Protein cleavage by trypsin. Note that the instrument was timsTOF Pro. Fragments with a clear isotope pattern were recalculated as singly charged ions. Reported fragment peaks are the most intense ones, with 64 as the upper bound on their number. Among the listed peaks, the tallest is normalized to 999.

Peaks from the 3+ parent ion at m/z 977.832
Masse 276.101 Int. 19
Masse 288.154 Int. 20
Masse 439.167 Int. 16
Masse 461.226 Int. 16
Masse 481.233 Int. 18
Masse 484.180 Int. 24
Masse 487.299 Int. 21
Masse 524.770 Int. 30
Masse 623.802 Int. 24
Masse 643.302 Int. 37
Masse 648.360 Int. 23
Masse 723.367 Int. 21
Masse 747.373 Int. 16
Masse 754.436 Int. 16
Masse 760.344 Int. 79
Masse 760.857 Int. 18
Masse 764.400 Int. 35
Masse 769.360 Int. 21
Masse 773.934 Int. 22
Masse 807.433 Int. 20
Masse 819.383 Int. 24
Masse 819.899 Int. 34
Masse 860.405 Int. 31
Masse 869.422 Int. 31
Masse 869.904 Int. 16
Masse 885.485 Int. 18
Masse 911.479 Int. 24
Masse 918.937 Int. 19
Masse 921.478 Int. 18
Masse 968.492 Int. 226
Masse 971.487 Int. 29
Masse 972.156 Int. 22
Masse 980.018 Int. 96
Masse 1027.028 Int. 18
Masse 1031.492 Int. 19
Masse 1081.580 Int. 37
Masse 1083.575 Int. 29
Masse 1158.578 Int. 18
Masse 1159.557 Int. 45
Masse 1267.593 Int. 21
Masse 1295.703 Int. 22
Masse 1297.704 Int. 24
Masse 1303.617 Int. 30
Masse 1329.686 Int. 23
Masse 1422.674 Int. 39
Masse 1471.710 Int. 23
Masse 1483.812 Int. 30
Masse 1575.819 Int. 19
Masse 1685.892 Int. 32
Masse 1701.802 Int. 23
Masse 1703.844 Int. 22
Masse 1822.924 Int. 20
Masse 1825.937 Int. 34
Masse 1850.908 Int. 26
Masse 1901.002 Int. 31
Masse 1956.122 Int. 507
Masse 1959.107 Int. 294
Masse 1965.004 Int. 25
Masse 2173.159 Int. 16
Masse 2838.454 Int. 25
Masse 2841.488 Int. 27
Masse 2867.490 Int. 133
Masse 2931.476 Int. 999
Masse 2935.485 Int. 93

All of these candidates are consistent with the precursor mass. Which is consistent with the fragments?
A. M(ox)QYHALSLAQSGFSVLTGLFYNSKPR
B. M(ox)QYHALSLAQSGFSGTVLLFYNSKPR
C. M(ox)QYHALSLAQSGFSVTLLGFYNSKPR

M(ox)QYHALSLAQSGFSVTLLGFYNSKPR, choice C. Tally of matched b and y ions: 17 for A, 13 for B and 19 for C.

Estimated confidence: 0.99
Peak assignments: 487.299 = y4; 764.400 = y6 +YN; 911.479 = y7 +F; 968.492 = y8 +G; 1081.580 = y9 +L; 1295.703 = y11 +TL; 648.360 = y11++; 1685.892 = y15; 1901.002 = y17 +QS; 276.101 = b2 +M(ox)Q; 439.167 = b3 +Y; 760.344 = b6 +HAL; 1031.492 = b9 +SLA; 1159.557 = b10 +Q; 623.802 = b11++ +S; 1303.617 = b12 +G; 769.360 = b14++ +FS; 869.422 = b16++ +VT; 1850.908 = b17 +L; 747.373 = y6-NH3; 643.302 = b12-H2O++; 760.857 = b14-NH3++; 860.405 = b16-H2O++; 1822.924 = a17; 972.156 = parent-NH3+++; 2931.476 = parent; 288.154 = internal SVT